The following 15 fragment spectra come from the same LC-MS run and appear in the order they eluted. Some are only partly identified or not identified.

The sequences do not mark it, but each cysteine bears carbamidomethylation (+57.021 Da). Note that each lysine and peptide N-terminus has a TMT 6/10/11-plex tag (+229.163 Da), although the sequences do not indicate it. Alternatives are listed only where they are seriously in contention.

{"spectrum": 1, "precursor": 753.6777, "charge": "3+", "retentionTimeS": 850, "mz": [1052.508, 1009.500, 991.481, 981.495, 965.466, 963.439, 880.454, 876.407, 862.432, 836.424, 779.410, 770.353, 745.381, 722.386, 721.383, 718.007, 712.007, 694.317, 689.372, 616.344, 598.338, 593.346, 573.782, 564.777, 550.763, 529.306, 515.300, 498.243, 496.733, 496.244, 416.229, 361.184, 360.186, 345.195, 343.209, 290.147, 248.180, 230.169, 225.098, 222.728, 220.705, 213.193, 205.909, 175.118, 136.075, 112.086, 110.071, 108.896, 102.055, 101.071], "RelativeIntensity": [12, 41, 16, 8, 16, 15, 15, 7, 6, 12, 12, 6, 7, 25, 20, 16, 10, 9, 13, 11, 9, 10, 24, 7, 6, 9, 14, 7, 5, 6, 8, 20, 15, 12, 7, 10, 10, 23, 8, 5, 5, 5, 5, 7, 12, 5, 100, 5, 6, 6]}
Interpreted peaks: no assignments
What it could be: unknown
Neutral mass: 2258.011 Da

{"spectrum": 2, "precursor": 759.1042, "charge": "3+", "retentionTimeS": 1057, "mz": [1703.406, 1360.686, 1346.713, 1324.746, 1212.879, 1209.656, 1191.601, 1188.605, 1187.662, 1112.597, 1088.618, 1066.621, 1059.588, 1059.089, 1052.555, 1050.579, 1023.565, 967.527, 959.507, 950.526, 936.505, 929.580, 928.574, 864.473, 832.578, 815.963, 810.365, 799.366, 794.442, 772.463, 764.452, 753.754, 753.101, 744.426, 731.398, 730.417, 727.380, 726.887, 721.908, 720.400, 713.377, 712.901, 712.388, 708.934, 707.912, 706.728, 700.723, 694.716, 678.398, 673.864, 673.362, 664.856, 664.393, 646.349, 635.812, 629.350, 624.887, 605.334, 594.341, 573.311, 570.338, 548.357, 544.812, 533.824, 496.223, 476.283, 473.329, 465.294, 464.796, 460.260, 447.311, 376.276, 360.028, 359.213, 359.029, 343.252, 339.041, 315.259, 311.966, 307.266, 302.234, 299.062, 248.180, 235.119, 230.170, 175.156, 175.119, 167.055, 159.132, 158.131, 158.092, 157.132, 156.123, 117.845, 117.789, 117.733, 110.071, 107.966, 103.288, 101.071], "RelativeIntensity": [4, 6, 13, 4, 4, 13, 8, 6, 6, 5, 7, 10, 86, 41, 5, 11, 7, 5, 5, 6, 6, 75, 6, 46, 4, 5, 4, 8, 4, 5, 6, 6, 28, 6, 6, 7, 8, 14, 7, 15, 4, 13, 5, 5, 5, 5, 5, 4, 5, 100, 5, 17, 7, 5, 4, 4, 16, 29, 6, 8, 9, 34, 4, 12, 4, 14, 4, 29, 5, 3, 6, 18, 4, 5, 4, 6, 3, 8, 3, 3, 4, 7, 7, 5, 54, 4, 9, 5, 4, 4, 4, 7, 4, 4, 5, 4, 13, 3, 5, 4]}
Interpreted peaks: no assignments
What it could be: unassigned
Neutral mass: 2274.291 Da

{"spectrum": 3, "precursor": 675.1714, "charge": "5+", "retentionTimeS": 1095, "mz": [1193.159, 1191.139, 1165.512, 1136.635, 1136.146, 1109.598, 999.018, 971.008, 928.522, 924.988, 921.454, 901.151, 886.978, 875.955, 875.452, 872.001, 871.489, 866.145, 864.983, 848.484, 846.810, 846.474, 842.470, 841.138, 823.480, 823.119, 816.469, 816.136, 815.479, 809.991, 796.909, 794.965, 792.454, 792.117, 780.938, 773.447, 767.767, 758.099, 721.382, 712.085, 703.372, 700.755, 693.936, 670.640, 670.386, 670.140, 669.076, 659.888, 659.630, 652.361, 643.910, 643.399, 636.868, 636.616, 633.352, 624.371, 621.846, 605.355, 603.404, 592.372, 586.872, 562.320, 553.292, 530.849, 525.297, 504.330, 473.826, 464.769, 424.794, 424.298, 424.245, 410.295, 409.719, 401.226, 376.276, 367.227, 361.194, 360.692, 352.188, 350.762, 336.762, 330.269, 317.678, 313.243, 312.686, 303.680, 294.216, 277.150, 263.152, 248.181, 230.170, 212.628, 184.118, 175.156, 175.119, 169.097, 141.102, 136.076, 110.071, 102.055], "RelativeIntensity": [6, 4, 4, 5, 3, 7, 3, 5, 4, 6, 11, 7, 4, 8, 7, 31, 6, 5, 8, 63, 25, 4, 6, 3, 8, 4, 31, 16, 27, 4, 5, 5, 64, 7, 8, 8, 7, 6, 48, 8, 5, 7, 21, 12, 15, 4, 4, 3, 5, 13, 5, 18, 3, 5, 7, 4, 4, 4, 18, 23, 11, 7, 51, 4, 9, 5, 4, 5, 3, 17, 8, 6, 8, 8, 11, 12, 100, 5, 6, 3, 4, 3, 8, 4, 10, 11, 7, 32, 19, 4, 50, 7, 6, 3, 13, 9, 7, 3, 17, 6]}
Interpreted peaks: no assignments
What it could be: unidentified
Neutral mass: 3370.821 Da

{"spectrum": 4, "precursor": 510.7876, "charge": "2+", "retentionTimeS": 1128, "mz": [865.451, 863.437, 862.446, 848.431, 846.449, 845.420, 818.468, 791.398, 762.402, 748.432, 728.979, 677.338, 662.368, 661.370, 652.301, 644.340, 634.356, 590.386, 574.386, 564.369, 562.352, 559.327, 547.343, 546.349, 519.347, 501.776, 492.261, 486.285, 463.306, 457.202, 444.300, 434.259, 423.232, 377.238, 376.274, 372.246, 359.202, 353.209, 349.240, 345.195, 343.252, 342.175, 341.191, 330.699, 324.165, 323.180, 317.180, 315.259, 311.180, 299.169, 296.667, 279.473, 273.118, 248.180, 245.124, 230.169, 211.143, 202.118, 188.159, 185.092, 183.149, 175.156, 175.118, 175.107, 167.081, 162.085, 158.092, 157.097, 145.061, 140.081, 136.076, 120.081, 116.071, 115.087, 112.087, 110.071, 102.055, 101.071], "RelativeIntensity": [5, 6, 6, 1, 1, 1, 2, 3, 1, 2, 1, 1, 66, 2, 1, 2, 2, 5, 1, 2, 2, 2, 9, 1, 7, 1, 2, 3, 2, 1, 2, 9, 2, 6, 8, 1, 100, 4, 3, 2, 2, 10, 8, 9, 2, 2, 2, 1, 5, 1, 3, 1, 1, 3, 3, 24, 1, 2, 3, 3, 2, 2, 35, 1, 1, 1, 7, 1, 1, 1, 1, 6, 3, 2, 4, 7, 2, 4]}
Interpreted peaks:
y1 +R 175.118
y3 +PS 359.202
y6 +GID 644.340
b1 +F 377.238
b2 +G 434.259
b3 +I 547.343
b4 +D 662.368
b6 +PS 846.449
y1-NH3 158.092
y2-NH3 245.124
y3-H2O 341.191
y3-NH3 342.175
y4-NH3 457.202
a1 349.240
a3 519.347
prec-H2O^2 501.776
int(PS-CO) 157.097
int(PS-H2O) 167.081
int(PS) 185.092
immonium R-NH3 112.087
immonium F 120.081
whole tag 230.169
What it could be:
#1 FGIDPSR - 0.25
Neutral mass: 1019.561 Da

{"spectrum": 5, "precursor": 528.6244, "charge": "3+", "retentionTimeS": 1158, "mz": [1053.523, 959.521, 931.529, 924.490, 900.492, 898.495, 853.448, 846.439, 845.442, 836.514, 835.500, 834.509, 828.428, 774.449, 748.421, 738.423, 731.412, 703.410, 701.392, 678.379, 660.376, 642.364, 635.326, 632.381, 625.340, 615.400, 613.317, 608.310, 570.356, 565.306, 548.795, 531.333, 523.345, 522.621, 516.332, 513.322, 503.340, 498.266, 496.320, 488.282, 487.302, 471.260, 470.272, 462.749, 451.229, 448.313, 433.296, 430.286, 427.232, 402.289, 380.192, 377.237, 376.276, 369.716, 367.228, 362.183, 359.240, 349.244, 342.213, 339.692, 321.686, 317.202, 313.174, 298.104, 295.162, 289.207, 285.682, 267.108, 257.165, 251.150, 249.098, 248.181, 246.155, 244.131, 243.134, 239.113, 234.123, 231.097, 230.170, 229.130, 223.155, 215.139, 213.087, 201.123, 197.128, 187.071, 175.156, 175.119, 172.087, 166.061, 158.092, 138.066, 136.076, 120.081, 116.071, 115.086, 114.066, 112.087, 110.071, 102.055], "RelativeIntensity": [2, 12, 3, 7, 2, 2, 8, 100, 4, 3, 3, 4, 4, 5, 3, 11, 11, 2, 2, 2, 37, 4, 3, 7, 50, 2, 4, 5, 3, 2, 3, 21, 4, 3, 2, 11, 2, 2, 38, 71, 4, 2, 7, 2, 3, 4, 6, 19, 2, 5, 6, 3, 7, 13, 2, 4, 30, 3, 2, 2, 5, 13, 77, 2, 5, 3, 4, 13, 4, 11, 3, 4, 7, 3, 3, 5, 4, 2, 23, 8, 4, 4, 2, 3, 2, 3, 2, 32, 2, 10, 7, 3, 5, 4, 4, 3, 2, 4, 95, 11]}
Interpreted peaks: no assignments
What it could be: unassigned
Neutral mass: 1582.851 Da

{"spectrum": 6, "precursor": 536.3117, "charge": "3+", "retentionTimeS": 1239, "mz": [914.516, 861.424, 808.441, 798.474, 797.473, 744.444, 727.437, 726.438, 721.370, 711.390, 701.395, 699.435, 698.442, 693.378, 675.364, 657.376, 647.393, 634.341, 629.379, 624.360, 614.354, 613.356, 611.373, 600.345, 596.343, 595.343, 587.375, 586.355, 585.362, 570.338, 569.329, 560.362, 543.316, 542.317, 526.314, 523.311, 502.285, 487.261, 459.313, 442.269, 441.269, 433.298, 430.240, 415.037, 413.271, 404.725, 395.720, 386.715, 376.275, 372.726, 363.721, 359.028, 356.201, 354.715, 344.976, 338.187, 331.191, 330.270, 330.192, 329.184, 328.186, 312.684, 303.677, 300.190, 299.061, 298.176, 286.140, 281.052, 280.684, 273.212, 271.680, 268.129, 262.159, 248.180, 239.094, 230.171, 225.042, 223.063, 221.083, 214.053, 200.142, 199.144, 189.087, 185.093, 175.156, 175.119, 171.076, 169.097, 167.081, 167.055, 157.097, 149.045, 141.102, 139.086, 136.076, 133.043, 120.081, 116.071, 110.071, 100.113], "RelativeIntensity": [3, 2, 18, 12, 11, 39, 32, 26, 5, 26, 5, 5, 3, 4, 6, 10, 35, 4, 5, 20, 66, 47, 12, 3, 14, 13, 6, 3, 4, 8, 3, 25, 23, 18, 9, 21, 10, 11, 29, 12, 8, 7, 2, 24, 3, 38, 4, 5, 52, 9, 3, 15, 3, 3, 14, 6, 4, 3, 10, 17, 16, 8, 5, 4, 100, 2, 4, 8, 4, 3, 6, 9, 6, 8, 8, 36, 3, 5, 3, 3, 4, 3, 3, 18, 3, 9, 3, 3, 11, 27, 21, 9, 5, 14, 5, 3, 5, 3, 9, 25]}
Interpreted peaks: no assignments
What it could be: unassigned
Neutral mass: 1605.913 Da

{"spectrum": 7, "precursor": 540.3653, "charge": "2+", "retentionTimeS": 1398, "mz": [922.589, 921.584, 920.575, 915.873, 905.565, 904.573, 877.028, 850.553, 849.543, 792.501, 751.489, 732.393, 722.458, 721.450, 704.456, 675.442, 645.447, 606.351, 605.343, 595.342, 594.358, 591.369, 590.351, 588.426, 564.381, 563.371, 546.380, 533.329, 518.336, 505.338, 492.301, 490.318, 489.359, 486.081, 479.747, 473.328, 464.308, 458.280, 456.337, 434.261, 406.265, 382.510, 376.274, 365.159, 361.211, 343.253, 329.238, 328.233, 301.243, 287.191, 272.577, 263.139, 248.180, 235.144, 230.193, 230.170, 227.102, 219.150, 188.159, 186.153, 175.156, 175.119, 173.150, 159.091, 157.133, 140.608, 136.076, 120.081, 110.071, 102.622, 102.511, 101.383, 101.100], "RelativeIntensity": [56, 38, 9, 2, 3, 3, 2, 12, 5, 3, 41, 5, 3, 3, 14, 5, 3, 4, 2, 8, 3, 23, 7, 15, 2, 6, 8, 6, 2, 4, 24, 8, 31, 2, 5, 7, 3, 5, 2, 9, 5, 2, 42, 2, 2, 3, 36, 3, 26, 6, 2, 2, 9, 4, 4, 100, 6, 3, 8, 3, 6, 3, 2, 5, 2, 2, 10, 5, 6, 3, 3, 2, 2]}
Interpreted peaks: no assignments
What it could be: unidentified
Neutral mass: 1078.716 Da

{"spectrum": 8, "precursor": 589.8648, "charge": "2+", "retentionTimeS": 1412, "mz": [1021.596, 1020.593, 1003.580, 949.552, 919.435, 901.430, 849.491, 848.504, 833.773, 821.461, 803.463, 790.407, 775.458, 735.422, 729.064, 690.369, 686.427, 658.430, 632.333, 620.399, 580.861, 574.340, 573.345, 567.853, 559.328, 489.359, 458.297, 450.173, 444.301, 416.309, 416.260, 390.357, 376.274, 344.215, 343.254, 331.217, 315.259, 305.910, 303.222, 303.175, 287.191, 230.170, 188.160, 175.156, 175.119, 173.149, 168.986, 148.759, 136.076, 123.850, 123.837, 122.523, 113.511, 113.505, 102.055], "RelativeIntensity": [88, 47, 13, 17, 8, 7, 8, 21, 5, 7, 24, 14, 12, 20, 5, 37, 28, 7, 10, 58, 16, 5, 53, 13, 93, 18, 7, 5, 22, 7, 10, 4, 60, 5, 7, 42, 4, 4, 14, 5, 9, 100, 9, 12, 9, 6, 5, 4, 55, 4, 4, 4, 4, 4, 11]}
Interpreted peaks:
y1 +R 175.119
y2 +R 331.217
b1 +I 343.254
b2 +T 444.301
b4 +QY 735.422
b5 +L 848.504
a1 315.259
a2 416.309
prec-H2O^2 580.861
immonium Y 136.076
whole tag 230.170
What it could be:
#1 ITQYLRR - 0.25
#2 LPHSALRR - 0.20
Neutral mass: 1177.715 Da

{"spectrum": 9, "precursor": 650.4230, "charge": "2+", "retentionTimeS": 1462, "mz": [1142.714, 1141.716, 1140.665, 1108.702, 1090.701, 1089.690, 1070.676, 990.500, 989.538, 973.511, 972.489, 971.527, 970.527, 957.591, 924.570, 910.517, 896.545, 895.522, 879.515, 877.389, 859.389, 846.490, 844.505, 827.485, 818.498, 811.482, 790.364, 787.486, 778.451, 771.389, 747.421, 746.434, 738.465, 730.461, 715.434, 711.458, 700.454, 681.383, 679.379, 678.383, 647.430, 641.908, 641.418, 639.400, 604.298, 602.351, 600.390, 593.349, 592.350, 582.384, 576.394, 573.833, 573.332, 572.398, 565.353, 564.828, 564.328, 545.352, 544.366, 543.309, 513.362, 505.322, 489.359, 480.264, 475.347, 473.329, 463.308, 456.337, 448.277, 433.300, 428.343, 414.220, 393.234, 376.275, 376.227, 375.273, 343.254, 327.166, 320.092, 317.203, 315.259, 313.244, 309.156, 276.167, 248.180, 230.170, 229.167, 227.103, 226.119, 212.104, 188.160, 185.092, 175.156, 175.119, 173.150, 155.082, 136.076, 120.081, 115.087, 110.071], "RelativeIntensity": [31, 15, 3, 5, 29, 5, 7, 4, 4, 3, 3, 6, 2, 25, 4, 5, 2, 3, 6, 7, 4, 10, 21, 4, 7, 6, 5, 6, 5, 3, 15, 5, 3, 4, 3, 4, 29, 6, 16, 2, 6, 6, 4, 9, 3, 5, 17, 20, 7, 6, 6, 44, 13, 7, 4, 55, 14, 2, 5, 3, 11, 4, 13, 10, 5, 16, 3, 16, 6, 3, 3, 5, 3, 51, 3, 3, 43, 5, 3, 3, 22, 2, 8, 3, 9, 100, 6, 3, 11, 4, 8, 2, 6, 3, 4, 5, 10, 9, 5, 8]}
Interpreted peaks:
y1 +K 376.275
y2 +L 489.359
y4 +PN 700.454
y5 +S 787.486
y6 +G 844.505
y7 +L 957.591
b1 +I 343.254
b2 +L 456.337
b3 +G 513.362
b4 +S 600.390
b6 +PN 811.482
b7 +L 924.570
y6-NH3 827.485
b4-H2O 582.384
a1 315.259
a2 428.343
a4 572.398
prec-H2O^2 641.418
prec-NH3^2 641.908
whole tag 230.170
What it could be:
#1 ILGSPNLK - 0.85
Modified residues: only the fixed ones
Protein's organism: Gallus gallus
Neutral mass: 1298.831 Da

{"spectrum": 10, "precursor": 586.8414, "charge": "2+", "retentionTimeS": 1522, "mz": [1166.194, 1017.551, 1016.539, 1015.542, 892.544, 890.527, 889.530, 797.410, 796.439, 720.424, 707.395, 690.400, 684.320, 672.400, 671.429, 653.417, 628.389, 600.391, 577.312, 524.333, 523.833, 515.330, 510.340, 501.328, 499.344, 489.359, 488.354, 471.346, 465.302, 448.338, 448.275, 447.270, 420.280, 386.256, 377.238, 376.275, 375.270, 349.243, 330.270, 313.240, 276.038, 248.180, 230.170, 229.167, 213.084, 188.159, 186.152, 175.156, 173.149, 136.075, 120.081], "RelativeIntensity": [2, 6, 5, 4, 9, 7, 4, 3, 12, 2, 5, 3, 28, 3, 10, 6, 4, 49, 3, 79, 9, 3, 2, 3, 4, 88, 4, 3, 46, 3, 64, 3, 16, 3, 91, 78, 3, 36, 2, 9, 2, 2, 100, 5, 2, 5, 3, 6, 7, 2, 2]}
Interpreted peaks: no assignments
What it could be: unassigned
Neutral mass: 1171.668 Da

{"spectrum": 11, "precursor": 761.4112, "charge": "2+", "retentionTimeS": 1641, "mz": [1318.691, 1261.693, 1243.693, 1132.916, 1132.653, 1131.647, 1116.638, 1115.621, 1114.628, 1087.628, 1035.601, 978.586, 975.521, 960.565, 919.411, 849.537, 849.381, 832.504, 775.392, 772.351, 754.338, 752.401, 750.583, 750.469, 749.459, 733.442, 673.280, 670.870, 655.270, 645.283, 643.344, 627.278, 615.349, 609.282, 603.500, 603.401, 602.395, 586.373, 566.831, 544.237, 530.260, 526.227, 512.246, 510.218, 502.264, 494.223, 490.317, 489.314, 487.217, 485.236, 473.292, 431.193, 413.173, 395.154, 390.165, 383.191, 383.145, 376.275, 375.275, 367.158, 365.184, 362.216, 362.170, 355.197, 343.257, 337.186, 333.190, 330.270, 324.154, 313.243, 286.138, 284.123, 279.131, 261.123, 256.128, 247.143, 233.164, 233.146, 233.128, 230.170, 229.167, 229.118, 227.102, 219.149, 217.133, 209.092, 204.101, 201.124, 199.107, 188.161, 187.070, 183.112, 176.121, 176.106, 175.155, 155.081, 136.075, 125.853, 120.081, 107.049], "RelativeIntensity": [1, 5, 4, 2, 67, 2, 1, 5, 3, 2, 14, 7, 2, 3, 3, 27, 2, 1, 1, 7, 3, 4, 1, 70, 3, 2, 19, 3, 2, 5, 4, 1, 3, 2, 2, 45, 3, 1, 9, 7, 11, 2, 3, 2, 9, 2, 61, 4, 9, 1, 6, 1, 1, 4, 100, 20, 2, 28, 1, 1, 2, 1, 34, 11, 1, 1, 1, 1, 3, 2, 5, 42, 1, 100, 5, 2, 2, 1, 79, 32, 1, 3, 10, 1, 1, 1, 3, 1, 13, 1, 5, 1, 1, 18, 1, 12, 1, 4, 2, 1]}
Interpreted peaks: no assignments
What it could be: not identified
Neutral mass: 1520.808 Da

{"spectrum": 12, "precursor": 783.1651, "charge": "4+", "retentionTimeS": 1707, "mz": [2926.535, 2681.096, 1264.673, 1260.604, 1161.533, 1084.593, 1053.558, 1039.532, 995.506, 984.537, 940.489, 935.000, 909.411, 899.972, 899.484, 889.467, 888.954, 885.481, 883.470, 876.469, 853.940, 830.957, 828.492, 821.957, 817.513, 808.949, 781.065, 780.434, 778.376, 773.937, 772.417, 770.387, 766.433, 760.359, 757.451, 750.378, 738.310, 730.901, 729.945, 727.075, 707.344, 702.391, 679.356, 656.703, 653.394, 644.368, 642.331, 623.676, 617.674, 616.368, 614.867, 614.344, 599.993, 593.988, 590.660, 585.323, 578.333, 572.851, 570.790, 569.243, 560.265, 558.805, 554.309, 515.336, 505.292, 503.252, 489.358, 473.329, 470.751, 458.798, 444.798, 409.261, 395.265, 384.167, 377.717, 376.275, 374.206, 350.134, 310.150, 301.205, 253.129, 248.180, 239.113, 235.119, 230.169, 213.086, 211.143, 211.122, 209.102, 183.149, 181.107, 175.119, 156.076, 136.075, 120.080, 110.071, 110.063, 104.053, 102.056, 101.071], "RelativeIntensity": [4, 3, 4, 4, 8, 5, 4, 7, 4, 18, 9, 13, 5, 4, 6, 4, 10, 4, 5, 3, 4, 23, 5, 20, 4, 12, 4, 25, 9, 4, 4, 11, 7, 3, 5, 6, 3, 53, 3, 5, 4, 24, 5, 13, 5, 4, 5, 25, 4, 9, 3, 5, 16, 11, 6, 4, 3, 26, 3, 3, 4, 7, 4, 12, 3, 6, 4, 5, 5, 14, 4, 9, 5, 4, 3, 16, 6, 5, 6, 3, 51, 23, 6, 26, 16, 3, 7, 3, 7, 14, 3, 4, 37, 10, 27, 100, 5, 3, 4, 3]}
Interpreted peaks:
y1 +R 175.119
y14^2 888.954
y17^2 +GGV 995.506
b1 +A 301.205
b4 +PED 642.331
b5 +Q 770.387
b6 +I 883.470
b7 +G 940.489
b8 +I 1053.558
immonium Q 101.071
immonium E 102.056
immonium F 120.080
whole tag 230.169
What it could be:
#1 APEDQIGISGGVASFVCQATGEPKPR - 0.50
Neutral mass: 3128.631 Da

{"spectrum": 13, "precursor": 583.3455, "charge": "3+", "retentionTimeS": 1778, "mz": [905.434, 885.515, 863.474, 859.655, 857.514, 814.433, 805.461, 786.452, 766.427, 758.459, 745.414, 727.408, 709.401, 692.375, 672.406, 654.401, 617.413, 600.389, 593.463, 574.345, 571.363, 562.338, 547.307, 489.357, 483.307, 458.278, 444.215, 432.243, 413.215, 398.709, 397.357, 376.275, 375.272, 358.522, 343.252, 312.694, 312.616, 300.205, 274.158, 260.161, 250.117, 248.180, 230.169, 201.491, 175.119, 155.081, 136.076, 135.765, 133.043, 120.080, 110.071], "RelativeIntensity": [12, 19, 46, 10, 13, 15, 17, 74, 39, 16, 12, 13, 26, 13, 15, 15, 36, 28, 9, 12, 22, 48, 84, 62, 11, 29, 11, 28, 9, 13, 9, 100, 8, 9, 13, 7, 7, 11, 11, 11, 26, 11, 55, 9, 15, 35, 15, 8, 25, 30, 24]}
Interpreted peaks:
y1 +K 376.275
y2 +L 489.357
y3 +Q 617.413
b3 +M[Oxidation]AV 547.307
b6 +PTC 905.434
y3-NH3 600.389
b3-CH4SO 483.307
immonium C(cam) 133.043
whole tag 230.169
What it could be:
#1 M[Oxidation]AVPTCLLQLK - 0.90
Modified residues: oxidation on M1
Protein's organism: Gallus gallus
Neutral mass: 1747.015 Da

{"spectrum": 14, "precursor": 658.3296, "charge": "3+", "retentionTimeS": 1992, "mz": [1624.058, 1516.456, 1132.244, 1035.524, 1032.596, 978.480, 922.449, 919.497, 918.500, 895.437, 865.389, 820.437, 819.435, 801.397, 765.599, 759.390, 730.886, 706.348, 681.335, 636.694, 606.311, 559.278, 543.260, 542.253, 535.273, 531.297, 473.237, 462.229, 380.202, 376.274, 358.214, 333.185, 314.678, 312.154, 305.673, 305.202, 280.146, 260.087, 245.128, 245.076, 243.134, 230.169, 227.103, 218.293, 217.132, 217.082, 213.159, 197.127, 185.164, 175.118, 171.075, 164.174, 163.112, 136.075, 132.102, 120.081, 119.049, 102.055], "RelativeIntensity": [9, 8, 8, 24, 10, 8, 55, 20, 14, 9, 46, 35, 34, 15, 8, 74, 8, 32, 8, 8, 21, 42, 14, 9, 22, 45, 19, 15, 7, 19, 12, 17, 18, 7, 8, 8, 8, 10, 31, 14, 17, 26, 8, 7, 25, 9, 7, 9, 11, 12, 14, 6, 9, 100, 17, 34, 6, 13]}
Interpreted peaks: no assignments
What it could be: no confident match
Neutral mass: 1971.967 Da

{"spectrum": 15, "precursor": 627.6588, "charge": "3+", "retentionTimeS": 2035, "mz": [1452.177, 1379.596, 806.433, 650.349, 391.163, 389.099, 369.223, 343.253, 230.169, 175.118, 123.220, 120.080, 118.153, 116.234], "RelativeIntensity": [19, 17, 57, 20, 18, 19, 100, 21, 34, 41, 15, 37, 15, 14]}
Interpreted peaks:
y1 +R 175.118
y3 +PP 369.223
b1 +L 343.253
b3 +CF 650.349
b5 +VG 806.433
immonium F 120.080
whole tag 230.169
What it could be:
#1 LCFVGLM[Oxidation]SMIDPPR - 0.45
#2 LCFVGLMSM[Oxidation]IDPPR - 0.35
Neutral mass: 1879.955 Da

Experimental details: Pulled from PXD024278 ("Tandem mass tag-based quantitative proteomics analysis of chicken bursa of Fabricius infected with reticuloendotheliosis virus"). Biological source: Gallus gallus. Recorded for this sample: strain: specific-pathogen-free chicken; material: bursa of Fabricius; fraction: 5. Enzyme used for proteolysis: trypsin. How were the spectra acquired? On Q Exactive Plus, using HCD.